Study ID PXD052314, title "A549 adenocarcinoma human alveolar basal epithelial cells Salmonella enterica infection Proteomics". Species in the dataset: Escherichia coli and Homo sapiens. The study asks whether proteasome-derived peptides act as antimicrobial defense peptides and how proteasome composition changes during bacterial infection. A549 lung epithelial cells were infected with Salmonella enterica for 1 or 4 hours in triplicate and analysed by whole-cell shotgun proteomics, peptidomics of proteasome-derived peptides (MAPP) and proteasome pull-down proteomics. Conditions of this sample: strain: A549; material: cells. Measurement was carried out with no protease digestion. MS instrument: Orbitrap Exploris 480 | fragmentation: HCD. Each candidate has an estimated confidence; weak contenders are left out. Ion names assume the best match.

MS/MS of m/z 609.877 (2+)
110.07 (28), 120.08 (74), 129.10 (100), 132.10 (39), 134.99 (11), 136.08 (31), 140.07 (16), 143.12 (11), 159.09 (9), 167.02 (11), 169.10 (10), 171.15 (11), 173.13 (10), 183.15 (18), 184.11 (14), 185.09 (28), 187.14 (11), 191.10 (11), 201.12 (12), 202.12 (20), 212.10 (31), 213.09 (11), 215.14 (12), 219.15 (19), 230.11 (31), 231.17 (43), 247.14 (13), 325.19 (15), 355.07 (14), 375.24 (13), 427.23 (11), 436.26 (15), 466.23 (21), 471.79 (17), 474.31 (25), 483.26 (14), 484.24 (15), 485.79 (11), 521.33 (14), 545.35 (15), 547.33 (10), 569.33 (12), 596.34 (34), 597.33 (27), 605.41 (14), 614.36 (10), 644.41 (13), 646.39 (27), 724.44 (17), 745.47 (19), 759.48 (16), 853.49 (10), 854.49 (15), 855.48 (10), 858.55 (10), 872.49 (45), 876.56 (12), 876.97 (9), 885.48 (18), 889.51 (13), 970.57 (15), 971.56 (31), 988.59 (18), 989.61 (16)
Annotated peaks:
132.10  y1
231.17  y2
605.41  y5
876.56  y8
230.11  b2
614.36  b6
889.51  b8
988.59  b9
858.55  y8-18
212.10  b2-18
213.09  b2-17
325.19  b3-18
483.26  b5-18
484.24  b5-17
596.34  b6-18
597.33  b6-17
724.44  b7-18
872.49  b8-17
436.26  b8-18^2
970.57  b9-18
971.56  b9-17
485.79  b9-18^2
202.12  a2
187.14  int(TL-28)
215.14  int(TL)
219.15  int(FV-28)
247.14  int(FV)
375.24  int(KFV)
474.31  int(KFVV)
120.08  Imm-F
Assignment: QTLTGIKFVVL
Conf.: confident, 99%
Chemical formula: C58H99N13O15
Theoretical neutral mass: 1217.7384 Da
Bonds covered: 6 of 10
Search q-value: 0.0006
Order not fixed by the main ion series: Q1-T2, T4-I6, K7-F8